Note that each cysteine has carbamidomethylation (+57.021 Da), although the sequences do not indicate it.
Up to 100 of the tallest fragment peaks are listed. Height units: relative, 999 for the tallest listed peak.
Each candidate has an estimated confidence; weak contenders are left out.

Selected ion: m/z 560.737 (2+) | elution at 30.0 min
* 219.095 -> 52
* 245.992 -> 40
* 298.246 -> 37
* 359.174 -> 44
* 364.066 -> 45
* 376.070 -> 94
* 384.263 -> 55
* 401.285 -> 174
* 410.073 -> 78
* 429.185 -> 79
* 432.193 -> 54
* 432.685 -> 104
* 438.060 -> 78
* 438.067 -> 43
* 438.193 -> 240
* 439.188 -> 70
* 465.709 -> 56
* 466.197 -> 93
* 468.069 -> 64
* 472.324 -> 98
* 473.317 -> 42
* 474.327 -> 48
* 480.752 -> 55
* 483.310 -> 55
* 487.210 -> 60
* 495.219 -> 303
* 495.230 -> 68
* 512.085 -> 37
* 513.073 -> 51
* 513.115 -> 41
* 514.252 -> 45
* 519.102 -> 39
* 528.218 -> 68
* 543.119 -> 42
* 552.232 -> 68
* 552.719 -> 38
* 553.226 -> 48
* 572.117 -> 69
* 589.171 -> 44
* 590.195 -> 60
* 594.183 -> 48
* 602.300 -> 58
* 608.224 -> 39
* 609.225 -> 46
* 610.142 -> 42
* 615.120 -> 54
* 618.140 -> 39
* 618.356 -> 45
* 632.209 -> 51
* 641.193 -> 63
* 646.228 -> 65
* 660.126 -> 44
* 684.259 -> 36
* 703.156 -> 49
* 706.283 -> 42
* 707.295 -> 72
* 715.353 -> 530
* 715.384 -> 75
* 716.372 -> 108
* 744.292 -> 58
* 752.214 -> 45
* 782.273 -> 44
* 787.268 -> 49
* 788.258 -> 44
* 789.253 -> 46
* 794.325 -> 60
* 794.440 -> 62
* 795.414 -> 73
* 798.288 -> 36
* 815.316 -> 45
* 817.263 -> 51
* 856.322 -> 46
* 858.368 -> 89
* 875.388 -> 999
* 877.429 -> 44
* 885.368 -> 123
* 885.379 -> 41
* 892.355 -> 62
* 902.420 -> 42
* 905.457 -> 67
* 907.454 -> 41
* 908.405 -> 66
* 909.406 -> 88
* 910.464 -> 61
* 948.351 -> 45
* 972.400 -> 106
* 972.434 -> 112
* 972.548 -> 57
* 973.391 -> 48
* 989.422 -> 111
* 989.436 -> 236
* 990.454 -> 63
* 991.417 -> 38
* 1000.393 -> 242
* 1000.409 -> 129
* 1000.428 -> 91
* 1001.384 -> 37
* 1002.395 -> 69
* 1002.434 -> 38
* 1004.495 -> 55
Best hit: MNCY(ph)ALIR
Reliability: 0.99
Chemical formula: C44H74N13O15PS2
Monoisotopic mass: 1119.4606 Da
Intensity explained: 34%
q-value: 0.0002
Protein match: Condensin complex subunit 1 (NCAPD2, Q15021)
Taxon: Homo sapiens
Order not shown by the fragments: L6-R8
Peak assignments: y3 at 401.29, y4 at 472.32, y5 at 715.35, y6 at 875.39, y6 2+ at 438.19, y7 at 989.42, y7 2+ at 495.22, y3-NH3 at 384.26, y6-NH3 at 858.37, y7-NH3 at 972.40, b5-NH3 at 703.16, p-NH3 2+ at 552.23

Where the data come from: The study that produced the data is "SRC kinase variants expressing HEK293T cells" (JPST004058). Species sampled: Homo sapiens. Proteins were proteolysed with trypsin.